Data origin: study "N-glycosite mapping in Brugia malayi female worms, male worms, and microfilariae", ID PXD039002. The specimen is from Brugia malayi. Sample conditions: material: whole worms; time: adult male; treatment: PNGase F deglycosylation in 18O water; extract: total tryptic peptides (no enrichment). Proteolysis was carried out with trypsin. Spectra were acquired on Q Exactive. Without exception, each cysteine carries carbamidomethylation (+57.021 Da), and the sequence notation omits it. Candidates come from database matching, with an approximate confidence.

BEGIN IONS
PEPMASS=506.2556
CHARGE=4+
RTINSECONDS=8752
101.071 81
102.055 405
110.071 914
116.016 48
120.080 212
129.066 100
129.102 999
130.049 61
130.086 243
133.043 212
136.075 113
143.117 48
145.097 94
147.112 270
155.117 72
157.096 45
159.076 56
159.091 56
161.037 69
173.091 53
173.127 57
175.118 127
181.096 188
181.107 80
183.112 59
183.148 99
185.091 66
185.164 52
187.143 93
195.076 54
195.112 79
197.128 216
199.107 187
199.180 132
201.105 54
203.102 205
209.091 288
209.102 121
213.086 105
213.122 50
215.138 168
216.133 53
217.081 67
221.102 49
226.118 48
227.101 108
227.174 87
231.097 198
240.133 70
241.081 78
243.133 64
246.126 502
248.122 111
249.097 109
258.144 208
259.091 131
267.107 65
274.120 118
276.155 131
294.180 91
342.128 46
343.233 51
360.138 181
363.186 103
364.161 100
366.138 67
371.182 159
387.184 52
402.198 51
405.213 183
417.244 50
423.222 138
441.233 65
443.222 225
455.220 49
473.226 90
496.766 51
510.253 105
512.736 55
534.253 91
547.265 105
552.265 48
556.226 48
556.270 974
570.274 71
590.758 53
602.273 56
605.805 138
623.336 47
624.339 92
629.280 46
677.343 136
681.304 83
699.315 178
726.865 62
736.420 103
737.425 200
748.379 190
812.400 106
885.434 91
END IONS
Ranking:
1. EPITEEIVPEHAGSKEEK	99%
Modified residues: none | Chemical formula: C87H140N22O33 | Precursor error: -1.0 ppm | Bond coverage: 12 of 17 | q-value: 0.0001 | Observed mass: 2020.993 Da | Order not shown by the fragments: E1-P2, I3-T4, P9-E10, G13-K15
Peak assignments: 101.07 -> int. AG-CO, 102.06 -> a1, 110.07 -> imm H, 129.07 -> int. AG, 129.10 -> y1-H2O, 130.09 -> y1-NH3, 147.11 -> y1, 181.11 -> int. HA-CO, 187.14 -> int. IT-CO, 197.13 -> int. VP, 199.11 -> a2, 203.10 -> y3++, 209.09 -> b2-H2O, 209.10 -> int. HA, 213.09 -> int. TE-H2O, 215.14 -> int. IT, 216.13 -> int. SK, 227.10 -> b2, 231.10 -> int. TE, 241.08 -> int. EE-H2O, 243.13 -> int. EI, 249.10 -> int. EH-H2O, 258.14 -> y2-H2O, 259.09 -> int. EE, 267.11 -> int. EH, 276.16 -> y2, 342.13 -> int. TEE-H2O, 360.14 -> int. TEE, 364.16 -> int. PEH, 371.18 -> y10+++, 387.18 -> y3-H2O, 402.20 -> int. GSKE, 423.22 -> b4-H2O, 441.23 -> b4, 443.22 -> y8++, 547.27 -> y10-H2O++, 552.27 -> b5-H2O, 556.27 -> y10++, 570.27 -> b5, 605.81 -> y11++, 677.34 -> y6, 681.30 -> b6-H2O, 699.32 -> b6, 726.87 -> y13++, 748.38 -> y7, 812.40 -> b7, 885.43 -> y8
Probably co-isolated: CLLLFSEK, 2+, precursor 505.27. Ions: 274.12 -> b2, 363.19 -> y3, 510.25 -> y4, 623.34 -> y5, 736.42 -> y6